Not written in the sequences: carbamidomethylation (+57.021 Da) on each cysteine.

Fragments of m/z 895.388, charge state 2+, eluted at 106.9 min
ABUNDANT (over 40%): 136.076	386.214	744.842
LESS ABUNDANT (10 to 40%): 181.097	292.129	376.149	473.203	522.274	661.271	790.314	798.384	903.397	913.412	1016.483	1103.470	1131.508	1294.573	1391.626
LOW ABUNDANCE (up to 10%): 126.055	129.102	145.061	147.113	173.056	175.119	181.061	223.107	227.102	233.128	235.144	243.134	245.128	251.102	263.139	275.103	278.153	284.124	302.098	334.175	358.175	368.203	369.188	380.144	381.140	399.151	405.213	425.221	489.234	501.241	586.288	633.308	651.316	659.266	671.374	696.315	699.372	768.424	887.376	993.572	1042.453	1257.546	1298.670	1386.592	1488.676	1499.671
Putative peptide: N[Deamidated]GEPPYDLIECDPNR
Confidence in the match: 0.98
Modifications: deamidation on N1
Calculated monoisotopic mass: 1788.7625 Da
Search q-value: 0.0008
Protein match: Dimethylglycine dehydrogenase, mitochondrial (dmgdh, A0A8C4DC00)
Organism: Dicentrarchus labrax
Residues the ladder does not order: N1-G2, P13-N14
Ions assigned: 136.076 -> Imm-Y, 145.061 -> a2, 173.056 -> b2, 175.119 -> y1, 227.102 -> int EP, 243.134 -> int IE, 284.124 -> int GEP, 302.098 -> b3, 358.175 -> int PPY, 368.203 -> y3-H2O, 369.188 -> y3-NH3, 376.149 -> int PYD, 381.140 -> b4-H2O, 386.214 -> y3, 399.151 -> b4, 473.203 -> int PPYD, 489.234 -> int PYDL, 501.241 -> y4, 586.288 -> int PPYDL, 659.266 -> b6, 661.271 -> y5, 696.315 -> y11++, 699.372 -> int PPYDLI, 744.842 -> y12++, 790.314 -> y6, 887.376 -> b8, 903.397 -> y7, 1016.483 -> y8, 1131.508 -> y9, 1294.573 -> y10, 1391.626 -> y11, 1488.676 -> y12

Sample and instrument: The sample originates from Dicentrarchus labrax. The sample: material: liver; time: 85 days of feeding. Protein digestion was performed with trypsin. The peptides were measured on Q Exactive.